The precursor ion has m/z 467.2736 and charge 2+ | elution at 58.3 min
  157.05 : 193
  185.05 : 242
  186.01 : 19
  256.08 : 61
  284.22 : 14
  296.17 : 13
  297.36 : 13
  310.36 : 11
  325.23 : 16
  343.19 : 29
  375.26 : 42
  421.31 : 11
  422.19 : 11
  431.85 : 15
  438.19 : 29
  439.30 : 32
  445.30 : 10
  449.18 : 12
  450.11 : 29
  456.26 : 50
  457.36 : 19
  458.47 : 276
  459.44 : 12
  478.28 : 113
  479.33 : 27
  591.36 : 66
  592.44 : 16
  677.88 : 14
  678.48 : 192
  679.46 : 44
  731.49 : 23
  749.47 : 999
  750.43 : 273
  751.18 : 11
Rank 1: AIASLPAYK (very strong, 99%)
PTMs: none
Chemical formula: C44H72N10O12
Calculated monoisotopic mass: 932.5331 Da
Precursor mass error: -0.5 ppm
Share of listed intensity explained: 93%
Backbone bonds with an ion: 4 of 8
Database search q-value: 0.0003
Stretches of unproven order: A1-I2, P6-K9
Peak labels:
  157.05 : 193 "a2"
  185.05 : 242 "b2"
  186.01 : 19 "n/a"
  256.08 : 61 "b3"
  284.22 : 14 "n/a"
  296.17 : 13 "n/a"
  297.36 : 13 "n/a"
  310.36 : 11 "n/a"
  325.23 : 16 "n/a"
  343.19 : 29 "b4"
  375.26 : 42 "y7 2+"
  421.31 : 11 "n/a"
  422.19 : 11 "n/a"
  431.85 : 15 "n/a"
  438.19 : 29 "b5-H2O"
  439.30 : 32 "b5-NH3"
  445.30 : 10 "n/a"
  449.18 : 12 "n/a"
  450.11 : 29 "n/a"
  456.26 : 50 "b5"
  457.36 : 19 "b5 M+1"
  458.47 : 276 "prec-H2O 2+"
  459.44 : 12 "n/a"
  478.28 : 113 "y4"
  479.33 : 27 "y4 M+1"
  591.36 : 66 "y5"
  592.44 : 16 "y5 M+1"
  677.88 : 14 "n/a"
  678.48 : 192 "y6"
  679.46 : 44 "y6 M+1"
  731.49 : 23 "y7-H2O"
  749.47 : 999 "y7"
  750.43 : 273 "y7 M+1"
  751.18 : 11 "n/a"

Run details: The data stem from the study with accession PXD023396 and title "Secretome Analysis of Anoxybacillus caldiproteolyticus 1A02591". The sample was sourced from Thermaerobacillus caldiproteolyticus. Culture supernatant after 12 h at 55°C in casein medium; proteins precipitated with TCA/acetone, denatured in guanidine-HCl, reduced, alkylated, trypsin digested, ZipTip C18 desalted; LC-MS/MS on LTQ Orbitrap Elite. Sample conditions: strain: 1A02591; material: culture supernatant (secretome); medium: casein medium (0.3% casein, 0.2% yeast extract, artificial seawater, pH 7.5); time: 12 h growth at 55°C; extract: TCA/acetone precipitated proteins, trypsin digest; genome: JAEILW000000000. The digest was prepared with trypsin. Acquired on LTQ Orbitrap Elite with CID. Fragment masses are of low resolution, good to about 0.5 m/z.